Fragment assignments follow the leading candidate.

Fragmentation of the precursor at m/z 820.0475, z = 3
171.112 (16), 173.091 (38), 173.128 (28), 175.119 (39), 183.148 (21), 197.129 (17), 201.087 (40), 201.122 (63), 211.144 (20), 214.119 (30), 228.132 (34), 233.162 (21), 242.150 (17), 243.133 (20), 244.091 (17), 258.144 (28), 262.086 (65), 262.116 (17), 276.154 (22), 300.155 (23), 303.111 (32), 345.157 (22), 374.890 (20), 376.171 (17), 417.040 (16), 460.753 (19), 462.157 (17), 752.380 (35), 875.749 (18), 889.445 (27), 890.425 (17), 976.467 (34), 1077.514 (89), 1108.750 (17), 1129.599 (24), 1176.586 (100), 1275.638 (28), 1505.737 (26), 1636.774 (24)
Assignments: a2 = 173.091 | internal TV-CO = 173.128 | b2 = 201.087 | internal TV = 201.122 | internal GGV = 214.119 | internal LE = 243.133 | y2-H2O = 258.144 | internal M[+15.9949]N = 262.086 | internal NF = 262.116 | y2 = 276.154 | internal GGVM = 345.157 | b4 = 462.157 | y6 = 752.380 | y7 = 889.445 | y8 = 976.467 | y9 = 1077.514 | y10 = 1176.586 | y11 = 1275.638 | y13 = 1505.737 | y14 = 1636.774
Candidates, best first: {"AEM[+15.9949]NFGGVMETVVTSHEFSLEK": 0.90, "AEMNFGGVM[+15.9949]ETVVTSHEFSLEK": 0.10}
Chemical formula: C106H164N26O37S2 | Mass error: +0.6 ppm

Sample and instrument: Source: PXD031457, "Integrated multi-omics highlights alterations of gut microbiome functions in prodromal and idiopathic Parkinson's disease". Enzyme used for proteolysis: trypsin. The measurements were made on Q Exactive HF.